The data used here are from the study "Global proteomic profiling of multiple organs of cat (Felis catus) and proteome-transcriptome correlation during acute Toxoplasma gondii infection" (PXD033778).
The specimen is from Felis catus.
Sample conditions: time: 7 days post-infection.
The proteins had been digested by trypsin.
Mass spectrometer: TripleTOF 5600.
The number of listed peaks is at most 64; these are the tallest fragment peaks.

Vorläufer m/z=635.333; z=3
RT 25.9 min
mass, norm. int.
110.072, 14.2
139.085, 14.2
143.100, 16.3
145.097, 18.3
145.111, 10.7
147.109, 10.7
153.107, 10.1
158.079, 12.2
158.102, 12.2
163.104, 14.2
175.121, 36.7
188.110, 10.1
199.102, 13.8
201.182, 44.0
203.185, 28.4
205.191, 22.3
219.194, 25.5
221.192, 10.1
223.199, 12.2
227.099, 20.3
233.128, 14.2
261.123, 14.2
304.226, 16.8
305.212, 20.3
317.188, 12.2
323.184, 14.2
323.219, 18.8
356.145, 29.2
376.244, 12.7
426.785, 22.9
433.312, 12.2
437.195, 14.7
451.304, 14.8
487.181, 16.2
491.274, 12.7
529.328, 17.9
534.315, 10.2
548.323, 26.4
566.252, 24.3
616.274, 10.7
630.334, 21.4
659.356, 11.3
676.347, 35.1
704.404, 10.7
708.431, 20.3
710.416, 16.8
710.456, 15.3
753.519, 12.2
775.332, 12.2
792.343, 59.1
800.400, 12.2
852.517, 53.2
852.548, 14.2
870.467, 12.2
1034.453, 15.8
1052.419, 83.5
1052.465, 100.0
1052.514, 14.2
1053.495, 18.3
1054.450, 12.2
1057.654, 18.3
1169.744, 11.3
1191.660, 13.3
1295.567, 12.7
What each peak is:
mz,ion
175.12,y1 +R
566.25,y4 +EMM
792.34,y6 +PE
1052.47,y8 +PY
852.55,b2 +(itraq8)-K(itraq8)D
1034.45,y8-H2O
548.32,b4-NH3²⁺
Ranked matches:
- (itraq8)-K(itraq8)DPYPEEMMR - very strong, 99%
Elemental formula: C69[13C]14H134N20[15N]2O24S2
Theoretical neutral mass: 1902.9793 Da
Explained intensity: 21%
Backbone bonds with an ion: 4 of 9
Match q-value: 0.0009
Protein match: Tight junction protein 1 (TJP1, A0ABI7WLL3)
Taxon: Felis catus
Measured neutral mass: 1902.977 Da
Order not shown by the fragments: K1-D2, P3-Y4, P5-E6, E7-M9